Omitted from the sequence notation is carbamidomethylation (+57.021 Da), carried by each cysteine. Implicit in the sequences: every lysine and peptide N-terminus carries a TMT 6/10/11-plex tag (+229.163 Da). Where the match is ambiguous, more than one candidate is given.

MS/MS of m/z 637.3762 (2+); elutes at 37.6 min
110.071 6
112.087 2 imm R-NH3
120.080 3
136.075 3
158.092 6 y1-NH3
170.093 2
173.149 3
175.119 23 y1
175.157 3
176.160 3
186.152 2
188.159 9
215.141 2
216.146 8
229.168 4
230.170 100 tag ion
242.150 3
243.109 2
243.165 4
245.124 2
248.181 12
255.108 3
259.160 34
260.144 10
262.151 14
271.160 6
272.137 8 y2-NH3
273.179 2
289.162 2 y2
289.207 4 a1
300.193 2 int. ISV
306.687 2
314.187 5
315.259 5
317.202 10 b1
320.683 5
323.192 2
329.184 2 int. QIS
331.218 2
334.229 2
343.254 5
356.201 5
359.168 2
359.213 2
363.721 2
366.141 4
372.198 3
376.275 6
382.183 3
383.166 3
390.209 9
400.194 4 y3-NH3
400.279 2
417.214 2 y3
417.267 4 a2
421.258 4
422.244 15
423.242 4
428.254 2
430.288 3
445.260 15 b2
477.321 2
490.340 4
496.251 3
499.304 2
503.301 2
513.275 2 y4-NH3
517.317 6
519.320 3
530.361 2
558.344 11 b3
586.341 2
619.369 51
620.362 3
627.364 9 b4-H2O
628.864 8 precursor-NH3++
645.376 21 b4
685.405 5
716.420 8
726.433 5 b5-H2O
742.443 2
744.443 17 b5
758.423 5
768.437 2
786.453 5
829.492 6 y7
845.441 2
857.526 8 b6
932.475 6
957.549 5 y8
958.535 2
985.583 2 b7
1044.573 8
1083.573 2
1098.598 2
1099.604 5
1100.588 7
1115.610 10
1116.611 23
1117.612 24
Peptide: SQISVLQNR (confident)
PTMs: only the fixed ones; Calculated mass: 1272.7353 Da; Share of listed intensity explained: 39%; Bonds covered: 8 of 8; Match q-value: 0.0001; Neutral mass: 1272.738 Da; Order taken from the database: none

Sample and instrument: Species listed for the study: Homo sapiens and Mus musculus. Conditions of this sample: method: TMT isobaric labelling, high pH reversed-phase fractionation, nanoLC-MS/MS DDA; fraction: fraction 11. Protein cleavage by trypsin. Note that fragmentation was by HCD.